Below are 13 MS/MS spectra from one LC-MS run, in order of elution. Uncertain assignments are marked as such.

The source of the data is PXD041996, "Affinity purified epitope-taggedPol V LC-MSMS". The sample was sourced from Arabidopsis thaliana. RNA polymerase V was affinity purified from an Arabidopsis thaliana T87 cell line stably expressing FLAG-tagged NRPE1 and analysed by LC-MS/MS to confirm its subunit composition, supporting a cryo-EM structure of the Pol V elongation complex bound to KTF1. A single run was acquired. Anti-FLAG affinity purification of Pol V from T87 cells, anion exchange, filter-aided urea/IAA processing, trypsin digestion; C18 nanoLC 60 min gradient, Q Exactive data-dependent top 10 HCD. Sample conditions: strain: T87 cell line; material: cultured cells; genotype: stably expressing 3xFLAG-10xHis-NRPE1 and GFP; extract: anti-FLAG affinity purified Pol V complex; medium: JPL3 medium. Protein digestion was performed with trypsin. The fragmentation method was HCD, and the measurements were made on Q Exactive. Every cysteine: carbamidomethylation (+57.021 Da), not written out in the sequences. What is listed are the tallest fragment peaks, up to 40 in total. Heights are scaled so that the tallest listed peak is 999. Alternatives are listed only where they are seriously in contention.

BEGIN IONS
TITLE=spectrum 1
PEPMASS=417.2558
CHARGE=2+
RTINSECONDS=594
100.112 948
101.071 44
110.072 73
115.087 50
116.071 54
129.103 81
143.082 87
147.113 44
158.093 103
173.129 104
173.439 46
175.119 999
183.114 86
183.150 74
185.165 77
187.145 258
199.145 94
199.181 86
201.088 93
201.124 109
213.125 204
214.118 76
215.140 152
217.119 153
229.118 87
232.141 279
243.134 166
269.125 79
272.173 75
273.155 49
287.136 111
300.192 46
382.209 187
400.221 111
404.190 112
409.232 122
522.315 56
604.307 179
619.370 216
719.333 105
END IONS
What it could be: {"TIPIHPR": "highly likely"}
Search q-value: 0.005; Order taken from the database: T1-I2
Peak annotations: y1 (175.119), y2 (272.173), y3 (409.232), y4 (522.315), y5 (619.370), b2 (215.140), y1-NH3 (158.093), a2 (187.145), imm(H) (110.072)

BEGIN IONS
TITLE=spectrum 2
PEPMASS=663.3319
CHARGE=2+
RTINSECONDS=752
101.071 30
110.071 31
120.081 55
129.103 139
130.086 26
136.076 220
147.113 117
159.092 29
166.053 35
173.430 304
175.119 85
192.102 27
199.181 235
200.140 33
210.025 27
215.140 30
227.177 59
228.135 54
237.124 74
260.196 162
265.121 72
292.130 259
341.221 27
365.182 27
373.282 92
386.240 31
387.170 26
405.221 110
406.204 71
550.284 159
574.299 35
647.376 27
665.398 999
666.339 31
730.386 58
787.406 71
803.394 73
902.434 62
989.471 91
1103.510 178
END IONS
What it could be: none found

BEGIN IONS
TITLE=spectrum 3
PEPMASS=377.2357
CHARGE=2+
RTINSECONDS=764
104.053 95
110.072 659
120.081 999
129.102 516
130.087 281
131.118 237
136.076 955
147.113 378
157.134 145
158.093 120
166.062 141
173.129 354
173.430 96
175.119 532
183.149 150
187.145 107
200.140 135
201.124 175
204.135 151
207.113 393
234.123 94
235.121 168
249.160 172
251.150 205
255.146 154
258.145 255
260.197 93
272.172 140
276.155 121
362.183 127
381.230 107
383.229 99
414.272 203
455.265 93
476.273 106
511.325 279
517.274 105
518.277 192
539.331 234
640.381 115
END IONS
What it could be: {"LTGPIPR": "less likely", "LTGPLPR": "less likely"}
Peak annotations (best match): y1 (175.119), y2 (272.172), y5 (539.331), y6 (640.381), y1-NH3 (158.093), y2-NH3 (255.146), a2 (187.145)

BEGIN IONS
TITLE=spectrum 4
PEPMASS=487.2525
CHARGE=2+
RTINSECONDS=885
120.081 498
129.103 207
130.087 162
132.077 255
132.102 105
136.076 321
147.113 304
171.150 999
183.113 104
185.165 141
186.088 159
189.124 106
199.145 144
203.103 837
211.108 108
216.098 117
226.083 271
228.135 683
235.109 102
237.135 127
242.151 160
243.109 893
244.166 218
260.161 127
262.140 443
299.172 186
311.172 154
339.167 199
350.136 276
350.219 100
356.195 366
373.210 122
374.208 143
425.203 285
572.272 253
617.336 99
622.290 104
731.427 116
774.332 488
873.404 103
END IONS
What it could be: {"LTTNFYSK": "less likely", "NALGDENLK": "less likely"}
Peak annotations (best match): y1 (147.113), y1-H2O (129.103), y1-NH3 (130.087), imm(F) (120.081), imm(Y) (136.076)

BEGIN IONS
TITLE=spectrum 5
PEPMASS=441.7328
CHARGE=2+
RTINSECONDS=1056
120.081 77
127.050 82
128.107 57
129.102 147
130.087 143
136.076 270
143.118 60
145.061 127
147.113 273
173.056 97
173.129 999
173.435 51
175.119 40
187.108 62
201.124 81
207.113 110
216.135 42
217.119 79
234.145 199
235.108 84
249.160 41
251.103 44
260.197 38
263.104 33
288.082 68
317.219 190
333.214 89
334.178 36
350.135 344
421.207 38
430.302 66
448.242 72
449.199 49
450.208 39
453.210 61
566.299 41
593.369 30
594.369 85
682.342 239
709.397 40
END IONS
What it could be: {"SISFDVSK": "highly likely"}
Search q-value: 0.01; Order taken from the database: S1-I2, S3-F4
Peak annotations: y1 (147.113), y2 (234.145), y3 (333.214), y4 (448.242), y6 (682.342), b2 (201.124), y1-H2O (129.102), y1-NH3 (130.087), y2-H2O (216.135), y2-NH3 (217.119), a2 (173.129), internal VS (187.108), internal SF-CO (207.113), internal SF (235.108), internal FD (263.104), internal SFD (350.135), imm(F) (120.081)

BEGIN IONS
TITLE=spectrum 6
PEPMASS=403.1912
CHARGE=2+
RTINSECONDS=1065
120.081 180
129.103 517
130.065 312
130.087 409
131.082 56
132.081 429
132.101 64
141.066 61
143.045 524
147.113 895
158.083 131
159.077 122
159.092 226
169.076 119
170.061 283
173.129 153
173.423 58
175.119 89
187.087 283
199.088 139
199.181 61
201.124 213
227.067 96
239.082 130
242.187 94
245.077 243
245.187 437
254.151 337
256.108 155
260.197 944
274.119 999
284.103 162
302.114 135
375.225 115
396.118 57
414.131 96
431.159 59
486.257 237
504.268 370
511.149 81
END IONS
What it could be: not identified

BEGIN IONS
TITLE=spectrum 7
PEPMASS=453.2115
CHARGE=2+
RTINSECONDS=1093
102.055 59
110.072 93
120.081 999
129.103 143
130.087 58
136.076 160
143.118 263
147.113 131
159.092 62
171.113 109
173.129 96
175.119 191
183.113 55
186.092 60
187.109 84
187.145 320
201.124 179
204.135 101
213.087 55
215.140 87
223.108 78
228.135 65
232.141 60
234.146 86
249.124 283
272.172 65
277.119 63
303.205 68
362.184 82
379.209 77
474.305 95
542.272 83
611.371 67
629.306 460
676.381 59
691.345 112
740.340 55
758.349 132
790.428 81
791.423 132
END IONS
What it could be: {"FESYFGR": "almost certain"}
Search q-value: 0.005; Order taken from the database: none
Peak annotations: y1 (175.119), y2 (232.141), y3 (379.209), y4 (542.272), y5 (629.306), y6 (758.349), b2 (277.119), y3-NH3 (362.184), y6-H2O (740.340), a2 (249.124), imm(E) (102.055), imm(F) (120.081), imm(Y) (136.076)

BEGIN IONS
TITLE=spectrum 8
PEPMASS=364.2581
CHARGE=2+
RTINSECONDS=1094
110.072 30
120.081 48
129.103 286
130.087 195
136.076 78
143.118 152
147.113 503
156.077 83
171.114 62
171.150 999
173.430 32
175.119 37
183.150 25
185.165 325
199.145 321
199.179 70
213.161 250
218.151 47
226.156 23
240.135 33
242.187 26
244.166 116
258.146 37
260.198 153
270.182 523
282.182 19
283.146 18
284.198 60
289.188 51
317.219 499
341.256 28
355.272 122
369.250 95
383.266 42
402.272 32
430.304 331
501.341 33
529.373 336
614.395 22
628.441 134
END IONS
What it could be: {"VVVIGIK": "almost certain"}
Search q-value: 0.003; Order taken from the database: none
Peak annotations: y1 (147.113), y2 (260.198), y3 (317.219), y4 (430.304), y5 (529.373), y6 (628.441), b2 (199.145), y1-H2O (129.103), y1-NH3 (130.087), y2-H2O (242.187), a2 (171.150), internal IG-CO (143.118), internal IG (171.114), internal VI-CO (185.165), internal VI (213.161), internal VIG (270.182), internal IGI (284.198), internal VVIG (369.250), internal VIGI (383.266)

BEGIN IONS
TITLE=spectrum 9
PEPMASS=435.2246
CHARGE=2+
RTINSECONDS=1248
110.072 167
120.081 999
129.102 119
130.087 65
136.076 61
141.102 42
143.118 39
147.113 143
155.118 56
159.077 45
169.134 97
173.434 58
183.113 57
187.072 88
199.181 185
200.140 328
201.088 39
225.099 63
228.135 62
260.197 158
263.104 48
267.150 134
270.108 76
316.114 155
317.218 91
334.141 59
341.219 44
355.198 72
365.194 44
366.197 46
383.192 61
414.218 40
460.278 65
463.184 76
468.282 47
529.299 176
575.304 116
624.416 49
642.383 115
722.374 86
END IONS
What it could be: {"DFEAFIK": "more likely than not"}
Peak annotations: y1 (147.113), y2 (260.197), b2 (263.104), b4 (463.184), y1-H2O (129.102), y1-NH3 (130.087), imm(F) (120.081)

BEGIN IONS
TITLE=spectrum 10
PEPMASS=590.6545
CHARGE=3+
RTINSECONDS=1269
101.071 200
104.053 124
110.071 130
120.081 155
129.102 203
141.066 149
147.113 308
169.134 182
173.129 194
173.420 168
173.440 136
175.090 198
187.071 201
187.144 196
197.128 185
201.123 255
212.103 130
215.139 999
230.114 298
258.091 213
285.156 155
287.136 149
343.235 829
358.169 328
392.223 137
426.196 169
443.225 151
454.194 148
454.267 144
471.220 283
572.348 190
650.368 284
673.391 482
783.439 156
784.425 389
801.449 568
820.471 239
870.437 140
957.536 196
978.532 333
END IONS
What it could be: unassigned

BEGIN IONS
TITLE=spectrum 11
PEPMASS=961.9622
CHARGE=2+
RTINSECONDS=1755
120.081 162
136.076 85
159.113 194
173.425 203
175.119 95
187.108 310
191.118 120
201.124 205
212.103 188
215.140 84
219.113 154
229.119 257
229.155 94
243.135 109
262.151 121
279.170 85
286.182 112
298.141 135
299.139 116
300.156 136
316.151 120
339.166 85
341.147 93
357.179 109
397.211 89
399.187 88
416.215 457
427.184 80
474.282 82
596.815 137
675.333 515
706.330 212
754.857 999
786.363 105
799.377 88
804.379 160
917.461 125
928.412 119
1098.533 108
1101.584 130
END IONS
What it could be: {"AFADGCSIALIEPNETSK": "highly likely"}
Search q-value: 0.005; Order taken from the database: A1-F2, A3-I8, A9-L10, P13-K18
Peak annotations: y6 (675.333), y7 (804.379), y8 (917.461), y10 (1101.584), b2 (219.113), y7-H2O (786.363), a2 (191.118), internal EPN (341.147), imm(F) (120.081)

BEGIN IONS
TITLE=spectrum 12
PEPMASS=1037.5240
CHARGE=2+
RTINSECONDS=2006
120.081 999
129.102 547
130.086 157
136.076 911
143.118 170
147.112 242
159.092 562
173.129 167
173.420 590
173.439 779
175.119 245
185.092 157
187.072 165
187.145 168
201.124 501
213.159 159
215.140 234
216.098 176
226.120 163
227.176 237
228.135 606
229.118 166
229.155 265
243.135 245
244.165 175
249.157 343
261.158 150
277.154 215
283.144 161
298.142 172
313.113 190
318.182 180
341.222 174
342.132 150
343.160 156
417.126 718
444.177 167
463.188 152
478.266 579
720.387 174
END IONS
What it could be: no reliable match

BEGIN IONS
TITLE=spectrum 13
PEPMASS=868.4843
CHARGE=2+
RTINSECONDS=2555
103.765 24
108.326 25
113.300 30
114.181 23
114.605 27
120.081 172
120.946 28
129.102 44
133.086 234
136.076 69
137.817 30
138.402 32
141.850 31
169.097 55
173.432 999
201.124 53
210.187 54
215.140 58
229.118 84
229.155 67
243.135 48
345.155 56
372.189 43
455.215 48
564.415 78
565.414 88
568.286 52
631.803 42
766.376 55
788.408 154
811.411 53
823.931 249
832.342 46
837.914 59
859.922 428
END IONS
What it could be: none found